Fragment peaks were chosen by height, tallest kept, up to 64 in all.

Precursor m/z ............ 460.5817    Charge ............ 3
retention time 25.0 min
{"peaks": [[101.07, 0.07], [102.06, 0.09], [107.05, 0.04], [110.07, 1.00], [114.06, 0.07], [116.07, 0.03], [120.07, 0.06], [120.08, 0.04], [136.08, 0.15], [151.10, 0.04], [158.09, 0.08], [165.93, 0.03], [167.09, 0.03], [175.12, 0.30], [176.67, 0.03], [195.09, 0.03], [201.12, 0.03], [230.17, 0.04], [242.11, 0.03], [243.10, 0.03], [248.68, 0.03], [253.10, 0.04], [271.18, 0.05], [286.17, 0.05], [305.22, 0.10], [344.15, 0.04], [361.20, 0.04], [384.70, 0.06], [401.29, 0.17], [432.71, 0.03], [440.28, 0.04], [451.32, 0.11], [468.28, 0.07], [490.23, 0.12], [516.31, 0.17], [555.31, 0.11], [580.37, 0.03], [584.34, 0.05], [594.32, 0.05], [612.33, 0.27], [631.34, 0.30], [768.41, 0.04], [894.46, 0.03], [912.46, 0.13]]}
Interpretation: [+304.2071]-YSGHDDLIR
Certainty: very strong, 99%
PTMs: a TMTpro tag on the N-terminus | Elemental formula: C54[13C]7H95N15[15N]2O19 | Monoisotopic mass: 1378.7166 Da | Share of listed intensity explained: 80% | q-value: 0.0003 | Protein: Glutamate receptor ionotropic, NMDA 2B (Grin2b, Q01097) | Taxon: Mus musculus | Precursor neutral mass: 1378.723 Da
Identified fragments: {"110.07": "imm(H)", "136.08": "imm(Y)", "158.09": "y(1)-NH3", "167.09": "GH-CO internal", "175.12": "y(1)", "195.09": "GH internal", "253.10": "HD internal", "271.18": "y(2)-NH3", "305.22": "tag ion", "344.15": "DDL internal", "384.70": "y(6)++", "401.29": "y(3)", "432.71": "b(5)++", "440.28": "a(1)", "468.28": "b(1)", "490.23": "b(6)++", "516.31": "y(4)", "555.31": "b(2)", "584.34": "a(3)", "594.32": "b(3)-H2O", "612.33": "b(3)", "631.34": "y(5)", "768.41": "y(6)", "894.46": "y(8)-H2O", "912.46": "y(8)"}

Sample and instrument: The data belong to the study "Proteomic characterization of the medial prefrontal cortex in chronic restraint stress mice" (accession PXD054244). Taxonomy: Mus musculus. The sample: material: medial prefrontal cortex. For digestion, trypsin was used. Spectrometer: Orbitrap Fusion Lumos.